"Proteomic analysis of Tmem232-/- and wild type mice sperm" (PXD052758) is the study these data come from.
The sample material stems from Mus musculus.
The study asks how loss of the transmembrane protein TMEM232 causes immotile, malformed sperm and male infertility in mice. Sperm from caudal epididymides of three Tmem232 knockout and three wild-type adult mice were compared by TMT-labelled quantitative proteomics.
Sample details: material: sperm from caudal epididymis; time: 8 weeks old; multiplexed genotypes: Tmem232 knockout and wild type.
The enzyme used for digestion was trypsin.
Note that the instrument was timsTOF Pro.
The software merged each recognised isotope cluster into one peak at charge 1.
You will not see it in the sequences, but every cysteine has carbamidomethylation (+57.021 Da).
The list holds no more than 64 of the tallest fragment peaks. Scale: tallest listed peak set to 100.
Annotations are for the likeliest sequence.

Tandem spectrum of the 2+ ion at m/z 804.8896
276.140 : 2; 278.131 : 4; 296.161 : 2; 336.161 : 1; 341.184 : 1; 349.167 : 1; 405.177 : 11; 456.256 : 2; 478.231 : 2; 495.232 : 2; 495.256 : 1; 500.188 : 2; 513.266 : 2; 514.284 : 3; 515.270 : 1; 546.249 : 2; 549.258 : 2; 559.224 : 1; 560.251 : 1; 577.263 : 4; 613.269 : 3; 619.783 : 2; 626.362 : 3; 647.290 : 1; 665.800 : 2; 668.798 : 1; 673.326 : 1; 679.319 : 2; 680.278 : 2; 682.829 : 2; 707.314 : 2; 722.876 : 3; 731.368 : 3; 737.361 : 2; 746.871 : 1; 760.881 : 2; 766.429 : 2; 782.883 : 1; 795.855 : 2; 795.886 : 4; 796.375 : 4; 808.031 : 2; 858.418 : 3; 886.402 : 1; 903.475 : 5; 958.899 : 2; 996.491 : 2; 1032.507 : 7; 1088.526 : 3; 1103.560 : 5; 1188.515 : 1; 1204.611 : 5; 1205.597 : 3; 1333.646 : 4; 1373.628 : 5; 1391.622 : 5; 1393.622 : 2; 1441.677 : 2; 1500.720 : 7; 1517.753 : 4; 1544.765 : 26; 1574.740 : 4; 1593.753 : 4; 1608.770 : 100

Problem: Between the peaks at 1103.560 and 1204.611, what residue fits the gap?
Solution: The two peaks differ by 101.051; this matches threonine (T), residue mass 101.048.

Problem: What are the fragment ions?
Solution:
m/z 456.256: y4
m/z 626.362: y6 +LG
m/z 903.475: y8 +NY
m/z 1032.507: y9 +E
m/z 1103.560: y10 +A
m/z 1204.611: y11 +T
m/z 1333.646: y12 +E
m/z 731.368: y13²⁺ +K
m/z 276.140: b2 +M(+15.99)K
m/z 405.177: b3 +E
m/z 577.263: b5 +TA
m/z 1391.622: b12
m/z 341.184: b3-CH4SO
m/z 513.266: b5-CH4SO
m/z 1373.628: b12-H2O
m/z 795.886: precursor-H2O²⁺
m/z 796.375: precursor-NH3²⁺
m/z 1608.770: precursor

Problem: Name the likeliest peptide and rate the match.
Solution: M(+15.99)KETAENYLGHTAK
Reliability: confident

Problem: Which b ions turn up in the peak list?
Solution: b2, b3, b5 and b12.

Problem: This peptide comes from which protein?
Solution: Stress-70 protein, mitochondrial (Hspa9, P38647), residues 174 to 187.